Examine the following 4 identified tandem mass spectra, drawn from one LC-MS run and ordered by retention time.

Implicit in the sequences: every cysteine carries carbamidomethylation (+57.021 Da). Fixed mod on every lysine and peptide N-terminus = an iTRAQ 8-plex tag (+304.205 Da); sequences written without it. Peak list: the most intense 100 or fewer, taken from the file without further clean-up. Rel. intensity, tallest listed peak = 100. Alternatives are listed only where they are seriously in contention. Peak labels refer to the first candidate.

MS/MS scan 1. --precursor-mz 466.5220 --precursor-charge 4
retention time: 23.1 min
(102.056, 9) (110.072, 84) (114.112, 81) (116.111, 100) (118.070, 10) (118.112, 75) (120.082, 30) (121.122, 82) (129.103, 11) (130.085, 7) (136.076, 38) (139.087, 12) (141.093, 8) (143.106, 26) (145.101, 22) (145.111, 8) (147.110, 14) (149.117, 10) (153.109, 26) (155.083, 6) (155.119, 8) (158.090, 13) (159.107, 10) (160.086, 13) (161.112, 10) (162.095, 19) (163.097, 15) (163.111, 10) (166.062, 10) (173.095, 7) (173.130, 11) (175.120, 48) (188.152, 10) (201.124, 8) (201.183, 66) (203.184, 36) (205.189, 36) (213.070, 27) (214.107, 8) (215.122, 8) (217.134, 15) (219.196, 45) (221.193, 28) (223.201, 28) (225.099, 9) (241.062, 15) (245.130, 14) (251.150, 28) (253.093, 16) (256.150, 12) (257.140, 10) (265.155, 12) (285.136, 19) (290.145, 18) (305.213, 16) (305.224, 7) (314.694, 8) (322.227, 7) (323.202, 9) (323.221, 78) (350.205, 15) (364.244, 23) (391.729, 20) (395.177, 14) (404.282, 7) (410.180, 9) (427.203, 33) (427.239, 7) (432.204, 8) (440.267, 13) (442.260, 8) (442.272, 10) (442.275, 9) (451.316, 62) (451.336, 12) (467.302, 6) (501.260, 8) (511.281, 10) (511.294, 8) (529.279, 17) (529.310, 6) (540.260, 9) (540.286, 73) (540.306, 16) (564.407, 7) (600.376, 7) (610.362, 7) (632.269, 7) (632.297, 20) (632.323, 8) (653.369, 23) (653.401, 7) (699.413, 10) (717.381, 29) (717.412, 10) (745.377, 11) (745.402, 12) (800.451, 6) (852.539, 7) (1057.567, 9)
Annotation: 102.06 = E immonium, 110.07 = H immonium, 114.11 = reporter, 116.11 = reporter, 118.11 = reporter, 121.12 = reporter, 256.15 = b2-H2O++, 265.16 = b2++, 305.21 = cleaved tag, 314.69 = b3++, 350.21 = b4++, 391.73 = b5-H2O++, 427.24 = b6-H2O++, 442.27 = b1, 451.32 = y1, 511.29 = b2-H2O, 529.28 = b8++, 529.31 = b2, 564.41 = y2, 600.38 = a3, 610.36 = b3-H2O, 699.41 = b4, 800.45 = b5, 1057.57 = b8
First choice: HSVATAADLELK - 0.99

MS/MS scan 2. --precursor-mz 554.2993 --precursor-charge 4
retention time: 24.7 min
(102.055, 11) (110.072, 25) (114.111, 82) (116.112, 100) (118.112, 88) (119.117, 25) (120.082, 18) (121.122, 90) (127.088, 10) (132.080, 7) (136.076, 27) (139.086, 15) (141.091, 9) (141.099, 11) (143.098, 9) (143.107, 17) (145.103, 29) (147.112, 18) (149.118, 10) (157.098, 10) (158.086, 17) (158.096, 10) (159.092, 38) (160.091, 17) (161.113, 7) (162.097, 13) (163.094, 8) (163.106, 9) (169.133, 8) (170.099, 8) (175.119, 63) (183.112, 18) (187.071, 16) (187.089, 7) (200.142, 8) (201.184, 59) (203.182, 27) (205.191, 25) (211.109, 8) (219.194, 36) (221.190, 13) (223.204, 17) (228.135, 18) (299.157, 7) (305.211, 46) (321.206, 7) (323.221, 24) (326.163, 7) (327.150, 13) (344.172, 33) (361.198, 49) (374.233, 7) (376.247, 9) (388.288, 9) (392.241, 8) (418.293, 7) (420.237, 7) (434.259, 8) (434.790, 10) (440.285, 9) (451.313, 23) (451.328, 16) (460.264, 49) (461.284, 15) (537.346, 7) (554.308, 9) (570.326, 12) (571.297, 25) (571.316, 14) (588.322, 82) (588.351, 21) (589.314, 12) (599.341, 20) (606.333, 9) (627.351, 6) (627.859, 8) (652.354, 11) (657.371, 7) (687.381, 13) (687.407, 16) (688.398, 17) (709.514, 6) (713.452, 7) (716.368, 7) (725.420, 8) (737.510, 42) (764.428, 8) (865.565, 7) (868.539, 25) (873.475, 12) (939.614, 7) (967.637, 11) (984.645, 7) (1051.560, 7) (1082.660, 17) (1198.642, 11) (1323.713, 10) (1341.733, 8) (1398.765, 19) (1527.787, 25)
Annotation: 102.06 = E immonium, 114.11 = reporter, 116.11 = reporter, 118.11 = reporter, 119.12 = reporter, 121.12 = reporter, 159.09 = W immonium, 175.12 = y1, 305.21 = cleaved tag, 344.17 = y2-NH3, 361.20 = y2, 460.26 = y3, 571.30 = y4-NH3, 588.32 = y4, 599.34 = b5++, 627.86 = b6++, 687.38 = y5, 709.51 = a1, 737.51 = b1, 868.54 = b2, 939.61 = a3, 967.64 = b3, 1082.66 = b4, 1323.71 = b7-H2O, 1341.73 = b7, 1398.77 = b8, 1527.79 = b9
First choice: KMVDDGSGEVQVWR - 0.99

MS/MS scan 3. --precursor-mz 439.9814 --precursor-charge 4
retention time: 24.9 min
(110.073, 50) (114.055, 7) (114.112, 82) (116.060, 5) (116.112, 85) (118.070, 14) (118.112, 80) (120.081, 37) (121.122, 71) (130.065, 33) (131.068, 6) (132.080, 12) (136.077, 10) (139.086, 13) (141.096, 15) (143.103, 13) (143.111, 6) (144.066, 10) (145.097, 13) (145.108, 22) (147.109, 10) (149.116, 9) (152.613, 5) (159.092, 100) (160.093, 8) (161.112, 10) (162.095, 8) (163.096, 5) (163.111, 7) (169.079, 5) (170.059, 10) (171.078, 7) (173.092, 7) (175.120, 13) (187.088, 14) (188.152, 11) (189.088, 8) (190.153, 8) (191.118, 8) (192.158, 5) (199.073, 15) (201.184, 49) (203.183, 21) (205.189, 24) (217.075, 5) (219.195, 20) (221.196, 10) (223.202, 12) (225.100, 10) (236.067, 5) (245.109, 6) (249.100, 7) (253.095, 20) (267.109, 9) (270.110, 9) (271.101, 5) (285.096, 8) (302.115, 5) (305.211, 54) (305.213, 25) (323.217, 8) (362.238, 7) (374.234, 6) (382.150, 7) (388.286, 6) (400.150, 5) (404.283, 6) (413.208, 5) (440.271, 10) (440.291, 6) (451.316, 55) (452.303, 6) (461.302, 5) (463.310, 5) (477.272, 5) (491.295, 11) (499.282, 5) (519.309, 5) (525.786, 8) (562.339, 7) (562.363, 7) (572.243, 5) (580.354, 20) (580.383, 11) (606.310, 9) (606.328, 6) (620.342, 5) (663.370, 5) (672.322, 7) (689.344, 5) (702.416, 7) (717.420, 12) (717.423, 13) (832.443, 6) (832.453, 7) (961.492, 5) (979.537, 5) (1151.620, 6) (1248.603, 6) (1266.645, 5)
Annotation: 110.07 = H immonium, 114.11 = reporter, 116.11 = reporter, 118.11 = reporter, 121.12 = reporter, 159.09 = W immonium, 305.21 = cleaved tag, 451.32 = y1, 491.30 = b1, 525.79 = y6++, 562.34 = y2-H2O, 580.35 = y2, 606.31 = b2, 689.34 = b3-H2O, 717.42 = y3, 832.44 = y4, 961.49 = y5-H2O, 1151.62 = y7, 1248.60 = y8-H2O, 1266.65 = y8
First choice: WDTAFDHEK - 0.99

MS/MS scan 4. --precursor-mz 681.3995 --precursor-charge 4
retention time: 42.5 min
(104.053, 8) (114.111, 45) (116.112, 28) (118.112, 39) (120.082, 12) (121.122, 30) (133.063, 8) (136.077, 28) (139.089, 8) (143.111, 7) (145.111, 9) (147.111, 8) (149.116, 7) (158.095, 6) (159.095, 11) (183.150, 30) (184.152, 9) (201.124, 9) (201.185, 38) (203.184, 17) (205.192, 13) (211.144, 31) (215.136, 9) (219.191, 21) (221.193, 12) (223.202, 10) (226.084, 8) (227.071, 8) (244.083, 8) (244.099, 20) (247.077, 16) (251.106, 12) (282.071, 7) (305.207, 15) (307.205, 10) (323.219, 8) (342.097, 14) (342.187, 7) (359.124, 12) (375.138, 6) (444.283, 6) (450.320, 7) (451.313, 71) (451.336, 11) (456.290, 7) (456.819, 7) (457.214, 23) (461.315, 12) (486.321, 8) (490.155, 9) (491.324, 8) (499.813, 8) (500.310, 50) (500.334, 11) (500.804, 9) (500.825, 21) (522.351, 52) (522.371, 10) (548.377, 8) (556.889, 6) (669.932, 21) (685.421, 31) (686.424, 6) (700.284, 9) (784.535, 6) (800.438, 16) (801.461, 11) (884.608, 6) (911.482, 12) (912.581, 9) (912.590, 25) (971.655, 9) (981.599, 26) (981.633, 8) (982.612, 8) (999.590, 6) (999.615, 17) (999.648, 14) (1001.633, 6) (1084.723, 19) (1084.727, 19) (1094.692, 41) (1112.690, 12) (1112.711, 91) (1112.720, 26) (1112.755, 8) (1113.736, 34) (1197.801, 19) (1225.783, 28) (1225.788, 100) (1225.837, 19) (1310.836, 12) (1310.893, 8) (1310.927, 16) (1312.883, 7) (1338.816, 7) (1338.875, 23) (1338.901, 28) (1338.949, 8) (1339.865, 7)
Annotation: 104.05 = M immonium, 114.11 = reporter, 116.11 = reporter, 118.11 = reporter, 121.12 = reporter, 136.08 = Y immonium, 451.31 = y1, 461.32 = b1, 490.16 = int MDQD, 500.31 = b6++, 522.35 = y2, 669.93 = b9++, 685.42 = y3, 686.42 = y3 isotope, 784.54 = b4, 800.44 = y4, 911.48 = y5-NH3, 912.59 = b5, 981.60 = b6-H2O, 999.62 = b6, 1094.69 = b7-H2O, 1112.71 = b7, 1197.80 = a8, 1225.79 = b8, 1338.88 = b9
First choice: RPILQSLLLPIMDQDYAK - 0.99

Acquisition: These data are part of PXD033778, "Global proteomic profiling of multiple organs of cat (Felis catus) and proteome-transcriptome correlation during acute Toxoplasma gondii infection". The sample was obtained from Felis catus. The sample: time: 7 days post-infection. The digest was prepared with trypsin. Measurements were performed with TripleTOF 5600 as the instrument.